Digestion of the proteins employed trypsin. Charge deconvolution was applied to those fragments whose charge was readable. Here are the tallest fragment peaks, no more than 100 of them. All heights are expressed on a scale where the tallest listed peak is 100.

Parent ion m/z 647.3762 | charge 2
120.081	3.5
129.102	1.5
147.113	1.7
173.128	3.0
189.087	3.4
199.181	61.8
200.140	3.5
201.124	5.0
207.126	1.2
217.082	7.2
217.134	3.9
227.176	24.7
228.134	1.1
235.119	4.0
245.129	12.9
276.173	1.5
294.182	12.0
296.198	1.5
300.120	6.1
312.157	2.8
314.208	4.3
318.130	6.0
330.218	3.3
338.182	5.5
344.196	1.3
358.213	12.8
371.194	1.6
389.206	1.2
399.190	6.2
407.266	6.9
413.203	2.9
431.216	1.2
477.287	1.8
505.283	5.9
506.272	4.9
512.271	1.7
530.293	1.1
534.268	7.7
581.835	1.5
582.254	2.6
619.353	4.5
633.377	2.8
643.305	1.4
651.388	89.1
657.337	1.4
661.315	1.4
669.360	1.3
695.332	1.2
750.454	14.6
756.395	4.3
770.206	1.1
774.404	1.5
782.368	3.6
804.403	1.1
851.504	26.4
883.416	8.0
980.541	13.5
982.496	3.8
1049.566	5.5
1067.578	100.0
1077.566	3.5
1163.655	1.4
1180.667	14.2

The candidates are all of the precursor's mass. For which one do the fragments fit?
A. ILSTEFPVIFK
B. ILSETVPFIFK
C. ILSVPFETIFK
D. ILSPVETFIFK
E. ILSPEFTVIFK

Candidate B.

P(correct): 99%
What each peak is:
1067.58 → y9
651.39 → y5
199.18 → a2
851.50 → y7
227.18 → b2
750.45 → y6
1180.67 → y10
980.54 → y8
245.13 → int. PF
358.21 → int. PFI
294.18 → y2
217.08 → int. SE
407.27 → y3
300.12 → int. SET-H2O
318.13 → int. SET
505.28 → int. PFIF
1049.57 → y9-H2O
201.12 → int. LS
314.21 → b3
217.13 → int. PF-CO
120.08 → imm F
189.09 → int. SE-CO
173.13 → int. LS-CO
147.11 → y1
296.20 → b3-H2O
276.17 → y2-H2O
581.84 → y10-H2O++
129.10 → y1-H2O
344.20 → int. VPF
431.22 → int. LSET